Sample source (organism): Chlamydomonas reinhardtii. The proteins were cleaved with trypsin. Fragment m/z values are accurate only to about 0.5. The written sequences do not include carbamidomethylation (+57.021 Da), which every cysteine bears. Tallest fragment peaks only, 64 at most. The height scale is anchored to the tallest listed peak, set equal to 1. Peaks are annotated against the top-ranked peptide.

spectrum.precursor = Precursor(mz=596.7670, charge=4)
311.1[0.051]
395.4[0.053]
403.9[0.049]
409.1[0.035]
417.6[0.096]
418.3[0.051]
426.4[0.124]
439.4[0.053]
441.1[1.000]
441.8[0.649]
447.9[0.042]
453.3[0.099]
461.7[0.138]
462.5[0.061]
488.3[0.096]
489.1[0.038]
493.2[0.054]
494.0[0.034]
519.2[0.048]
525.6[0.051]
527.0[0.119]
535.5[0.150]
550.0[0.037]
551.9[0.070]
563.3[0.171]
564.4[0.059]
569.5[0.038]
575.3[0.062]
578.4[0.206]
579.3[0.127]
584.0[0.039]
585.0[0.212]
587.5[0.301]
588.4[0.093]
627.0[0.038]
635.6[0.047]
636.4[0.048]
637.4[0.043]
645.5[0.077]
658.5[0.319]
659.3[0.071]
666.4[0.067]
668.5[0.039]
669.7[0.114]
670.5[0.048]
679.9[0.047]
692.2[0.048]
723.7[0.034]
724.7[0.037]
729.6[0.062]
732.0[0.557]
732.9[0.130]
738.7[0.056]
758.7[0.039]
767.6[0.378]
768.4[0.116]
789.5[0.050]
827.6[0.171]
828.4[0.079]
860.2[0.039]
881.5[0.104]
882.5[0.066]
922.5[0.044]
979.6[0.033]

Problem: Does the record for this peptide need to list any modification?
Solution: No, none to report.

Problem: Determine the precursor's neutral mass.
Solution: 2383.039 Da. Working: subtract the proton mass 1.00728 from the m/z, then multiply by 4.

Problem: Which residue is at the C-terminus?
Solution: Arginine, R.

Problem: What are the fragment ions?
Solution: 563.3 [y(5)]; 585.0 [y(11)(2+)]; 658.5 [y(12)(2+) +F]; 732.0 [y(13)(2+) +F]; 767.6 [y(14)(2+) +A]; 426.4 [b(8)(2+)]; 922.5 [b(9) +A]; 461.7 [b(9)(2+)]; 535.5 [b(10)(2+) +F]; 827.6 [b(15)(2+)]; 488.3 [y(13)(3+) or y(4)-H2O]; 564.4 [y(5)+i]

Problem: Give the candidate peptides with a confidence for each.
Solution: GDHEVQNAAFFDAHNPAGMEAR
Estimated confidence: very high

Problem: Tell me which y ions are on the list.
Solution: y5, y11, y12, y13 and y14.

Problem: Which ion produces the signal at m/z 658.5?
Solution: That peak, m/z 658.5, is y(12)(2+): the last 12 residues (FDAHNPAGMEAR), charge 2+.